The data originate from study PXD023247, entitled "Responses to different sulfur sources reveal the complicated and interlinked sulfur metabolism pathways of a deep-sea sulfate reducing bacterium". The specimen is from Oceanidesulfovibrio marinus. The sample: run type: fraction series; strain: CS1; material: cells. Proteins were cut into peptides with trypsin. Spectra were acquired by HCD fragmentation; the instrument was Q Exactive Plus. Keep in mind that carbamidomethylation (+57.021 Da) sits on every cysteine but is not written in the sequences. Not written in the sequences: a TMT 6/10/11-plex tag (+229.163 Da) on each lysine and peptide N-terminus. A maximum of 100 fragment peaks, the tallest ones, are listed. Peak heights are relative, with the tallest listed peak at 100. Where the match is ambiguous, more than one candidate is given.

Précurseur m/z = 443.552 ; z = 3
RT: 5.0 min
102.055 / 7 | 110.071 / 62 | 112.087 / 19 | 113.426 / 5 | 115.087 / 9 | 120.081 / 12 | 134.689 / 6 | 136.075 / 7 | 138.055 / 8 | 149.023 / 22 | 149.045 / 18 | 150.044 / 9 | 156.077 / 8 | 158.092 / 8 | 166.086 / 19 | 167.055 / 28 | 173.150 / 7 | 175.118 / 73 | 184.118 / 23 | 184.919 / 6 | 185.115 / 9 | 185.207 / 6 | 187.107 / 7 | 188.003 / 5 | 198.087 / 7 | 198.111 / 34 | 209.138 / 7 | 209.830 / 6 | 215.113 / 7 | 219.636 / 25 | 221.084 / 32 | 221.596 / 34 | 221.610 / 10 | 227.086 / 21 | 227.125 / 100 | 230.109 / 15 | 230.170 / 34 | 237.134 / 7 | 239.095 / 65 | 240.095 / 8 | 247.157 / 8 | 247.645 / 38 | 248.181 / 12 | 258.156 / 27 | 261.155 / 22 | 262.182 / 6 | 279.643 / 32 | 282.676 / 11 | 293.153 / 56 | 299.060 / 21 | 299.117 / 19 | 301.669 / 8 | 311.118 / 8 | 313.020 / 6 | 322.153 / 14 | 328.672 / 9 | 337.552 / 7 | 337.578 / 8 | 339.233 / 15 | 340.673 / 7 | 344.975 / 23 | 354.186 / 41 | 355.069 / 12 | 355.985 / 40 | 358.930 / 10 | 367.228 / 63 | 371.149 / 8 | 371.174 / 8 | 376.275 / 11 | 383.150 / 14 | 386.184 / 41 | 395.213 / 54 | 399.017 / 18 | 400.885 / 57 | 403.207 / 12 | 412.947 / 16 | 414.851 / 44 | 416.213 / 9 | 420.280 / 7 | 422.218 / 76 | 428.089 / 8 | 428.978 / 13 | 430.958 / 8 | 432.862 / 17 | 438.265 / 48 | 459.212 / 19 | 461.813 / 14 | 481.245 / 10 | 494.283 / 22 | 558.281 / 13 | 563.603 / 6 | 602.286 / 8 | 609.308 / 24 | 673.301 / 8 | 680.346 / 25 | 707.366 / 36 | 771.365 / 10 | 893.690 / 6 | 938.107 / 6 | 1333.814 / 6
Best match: HAM(ox)ADVHM(ox)R (99%)
Monoisotopic mass: 1327.6328 Da; Matched intensity: 48%; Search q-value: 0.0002; Source protein: Glucose-6-phosphate isomerase (pgi, A0ABX6NKC6); Residues: 18-26
Annotated peaks:
- 422.218: prec-CH4SO 3+
- 175.118: y1
- 367.228: b1
- 110.071: immonium H
- 293.153: b3 2+
- 395.213: y3-CH4SO
- 438.265: b2
- 386.184: b5 2+
- 247.645: y4-CH4SO 2+
- 707.366: b5-CH4SO
- 198.111: y3-CH4SO 2+
- 221.596: y3-NH3 2+
- 230.170: intact tag
- 279.643: y4 2+
- 258.156: y2-CH4SO
- 219.636: b2 2+
- 680.346: y6-CH4SO
- 609.308: y5-CH4SO
- 184.118: b1 2+
- 494.283: y4-CH4SO
- 112.087: immonium R-NH3
- 459.212: y3
- 230.109: y3 2+
- 339.233: a1
- 322.153: y2
- 558.281: y4
- 771.365: b5
- 328.672: b4 2+
- 673.301: y5
- 158.092: y1-NH3